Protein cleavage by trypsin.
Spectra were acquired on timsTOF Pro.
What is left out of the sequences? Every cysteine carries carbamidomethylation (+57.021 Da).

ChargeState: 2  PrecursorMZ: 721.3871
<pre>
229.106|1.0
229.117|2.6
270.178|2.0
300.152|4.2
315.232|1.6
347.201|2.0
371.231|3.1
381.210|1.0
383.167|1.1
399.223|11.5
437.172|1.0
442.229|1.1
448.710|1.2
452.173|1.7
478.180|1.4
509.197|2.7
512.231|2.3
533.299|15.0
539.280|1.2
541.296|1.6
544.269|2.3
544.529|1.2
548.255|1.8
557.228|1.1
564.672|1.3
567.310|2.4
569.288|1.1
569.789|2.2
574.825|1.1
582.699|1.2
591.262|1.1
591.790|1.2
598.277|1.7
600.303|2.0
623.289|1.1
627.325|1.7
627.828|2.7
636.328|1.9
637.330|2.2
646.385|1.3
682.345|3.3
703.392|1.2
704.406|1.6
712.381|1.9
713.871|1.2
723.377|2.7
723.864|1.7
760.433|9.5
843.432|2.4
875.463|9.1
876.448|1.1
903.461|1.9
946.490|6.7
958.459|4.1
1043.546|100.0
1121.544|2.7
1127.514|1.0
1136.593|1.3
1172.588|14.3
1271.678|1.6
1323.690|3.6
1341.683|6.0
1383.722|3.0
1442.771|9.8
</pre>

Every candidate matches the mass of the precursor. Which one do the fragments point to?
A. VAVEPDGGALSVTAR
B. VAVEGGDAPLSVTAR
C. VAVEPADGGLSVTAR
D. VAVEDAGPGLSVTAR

Option C, VAVEPADGGLSVTAR.

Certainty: 0.99
Assignments: y11 at 1043.546, y5 at 533.299, y12 at 1172.588, b4 at 399.223, y8 at 760.433, y9 at 875.463, y10 at 946.490, int AVE at 300.152, b7 at 682.345, y13-NH3++ at 627.828, int VE at 229.117, b6 at 567.310, y3 at 347.201, b3 at 270.178, p-H2O++ at 712.381, y13++ at 636.328, y13-H2O++ at 627.325, y13 at 1271.678, y6 at 646.385, b4-H2O at 381.210